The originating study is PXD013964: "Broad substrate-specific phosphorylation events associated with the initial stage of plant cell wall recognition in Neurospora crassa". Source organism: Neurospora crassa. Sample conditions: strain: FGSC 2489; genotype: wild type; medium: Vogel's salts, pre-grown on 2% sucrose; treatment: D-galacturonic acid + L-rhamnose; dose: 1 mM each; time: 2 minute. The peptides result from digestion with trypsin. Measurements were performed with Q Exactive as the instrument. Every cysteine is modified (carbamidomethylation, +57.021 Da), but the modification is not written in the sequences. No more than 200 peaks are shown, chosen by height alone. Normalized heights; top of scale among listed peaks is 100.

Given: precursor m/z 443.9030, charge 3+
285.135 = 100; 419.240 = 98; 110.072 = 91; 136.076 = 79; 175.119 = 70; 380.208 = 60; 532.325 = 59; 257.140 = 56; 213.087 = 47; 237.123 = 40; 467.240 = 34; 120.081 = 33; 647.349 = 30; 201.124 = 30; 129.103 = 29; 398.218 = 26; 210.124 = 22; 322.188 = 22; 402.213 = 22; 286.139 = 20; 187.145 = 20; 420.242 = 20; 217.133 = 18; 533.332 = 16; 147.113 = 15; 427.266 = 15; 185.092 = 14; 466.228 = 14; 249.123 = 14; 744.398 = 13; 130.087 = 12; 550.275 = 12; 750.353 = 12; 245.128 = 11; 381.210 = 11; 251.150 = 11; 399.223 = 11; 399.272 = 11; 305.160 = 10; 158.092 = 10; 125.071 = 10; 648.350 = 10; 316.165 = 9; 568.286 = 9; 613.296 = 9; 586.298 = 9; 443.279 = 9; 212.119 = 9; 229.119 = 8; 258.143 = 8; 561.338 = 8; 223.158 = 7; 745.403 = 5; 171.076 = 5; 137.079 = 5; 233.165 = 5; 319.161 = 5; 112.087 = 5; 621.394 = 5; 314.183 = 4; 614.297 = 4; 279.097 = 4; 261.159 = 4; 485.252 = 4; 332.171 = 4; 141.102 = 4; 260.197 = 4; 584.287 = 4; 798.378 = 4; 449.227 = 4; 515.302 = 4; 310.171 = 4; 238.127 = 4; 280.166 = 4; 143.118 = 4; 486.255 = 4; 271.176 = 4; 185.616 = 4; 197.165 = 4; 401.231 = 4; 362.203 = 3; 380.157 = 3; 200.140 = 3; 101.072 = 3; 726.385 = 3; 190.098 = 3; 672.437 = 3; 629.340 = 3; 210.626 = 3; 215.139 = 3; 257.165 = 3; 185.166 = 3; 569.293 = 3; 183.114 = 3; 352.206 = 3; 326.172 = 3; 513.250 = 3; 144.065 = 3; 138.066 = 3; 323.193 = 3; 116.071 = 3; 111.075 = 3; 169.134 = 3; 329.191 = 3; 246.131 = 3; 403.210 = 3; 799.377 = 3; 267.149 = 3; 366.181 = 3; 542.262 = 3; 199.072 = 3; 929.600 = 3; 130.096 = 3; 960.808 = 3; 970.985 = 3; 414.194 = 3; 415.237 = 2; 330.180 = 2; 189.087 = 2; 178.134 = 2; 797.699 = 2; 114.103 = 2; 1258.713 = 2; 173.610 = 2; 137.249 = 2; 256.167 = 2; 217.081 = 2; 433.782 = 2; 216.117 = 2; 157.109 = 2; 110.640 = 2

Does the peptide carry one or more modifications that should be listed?
No, nothing to report.

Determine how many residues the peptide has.
11 residues.

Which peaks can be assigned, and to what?
b2 (285.135), y3 (419.240), H immonium (110.072), y1 (175.119), b3-H2O (380.208), y4 (532.325), a2 (257.140), internal PD (213.087), b4-H2O (467.240), F immonium (120.081), y5 (647.349), internal IS (201.124), b3 (398.218), y3++ (210.124), y2 (322.188), y3-NH3 (402.213), internal STP (286.139), y3 iso1 (420.242), internal PF-CO (217.133), y4 iso1 (533.332), internal PD-CO (185.092), y6 (744.398), internal PF (245.128), b3-H2O iso1 (381.210), internal ISTP (399.223), y2-NH3 (305.160), y1-NH3 (158.092), y5 iso1 (648.350), b5-H2O (568.286), b5 (586.298), internal DL (229.119), a2 iso1 (258.143), y6 iso1 (745.403), internal ST-H2O (171.076), internal FI-CO (233.165), R-NH3 immonium (112.087), internal FI (261.159), b4 (485.252), b7 (798.378), y4-NH3 (515.302), y3-H2O (401.231), y5-H2O (629.340), y3++ iso1 (210.626), b5-H2O iso1 (569.293), internal IS-H2O (183.114), internal PDL (326.172), y2 iso1 (323.193), H immonium iso1 (111.075), internal PF iso1 (246.131), b7 iso1 (799.377), internal ST (189.087), y1-H2O (157.109)

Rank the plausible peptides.
1. HFISTPDLPFR [0.99]

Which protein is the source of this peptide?
12-oxophytodienoate reductase 1 (mig-3, Q7RWB4), residues 328 to 338.